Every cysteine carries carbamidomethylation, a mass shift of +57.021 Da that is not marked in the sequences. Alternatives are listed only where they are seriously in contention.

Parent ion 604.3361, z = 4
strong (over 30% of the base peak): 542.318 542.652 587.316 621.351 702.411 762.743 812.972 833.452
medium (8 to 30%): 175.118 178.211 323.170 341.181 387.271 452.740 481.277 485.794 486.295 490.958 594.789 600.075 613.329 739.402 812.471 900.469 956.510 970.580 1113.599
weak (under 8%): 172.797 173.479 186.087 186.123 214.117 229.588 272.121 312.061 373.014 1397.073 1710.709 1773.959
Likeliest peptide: KAGYRPALIVGDPDKMSVEVLR
Match confidence: 90%
Mods: none
Formula: C107H180N30O31S
Theoretical neutral mass: 2413.3152 Da
Intensity explained: 50%
Organism: Mycolicibacterium smegmatis
Measured neutral mass: 2413.315 Da
Residues the ladder does not order: A2-I9, V10-D12, P13-D14, V18-E19, V20-L21
Peak annotations: 175.118 [y1], 272.121 [int. VGD], 341.181 [int. PDK], 387.271 [y3], 481.277 [y8 2+], 485.794 [b9 2+], 587.316 [y10 2+], 600.075 [p-NH3 4+], 621.351 [b12 2+], 702.411 [y6], 762.743 [y21 3+], 833.452 [y7], 900.469 [b17 2+], 970.580 [b9]

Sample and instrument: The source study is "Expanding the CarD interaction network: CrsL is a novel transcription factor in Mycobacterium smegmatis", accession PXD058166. Material from Mycolicibacterium smegmatis was analysed. Sample details: material: cells; genotype: wild type (untagged); time: stationary phase (24 h); medium: Middlebrook 7H9 with 0.2% glycerol and 0.05% Tween 80; extract: anti-FLAG immunoprecipitation eluate. Protein cleavage by trypsin. The peptide ions were fragmented by HCD; the mass spectrometer was Orbitrap Fusion Lumos.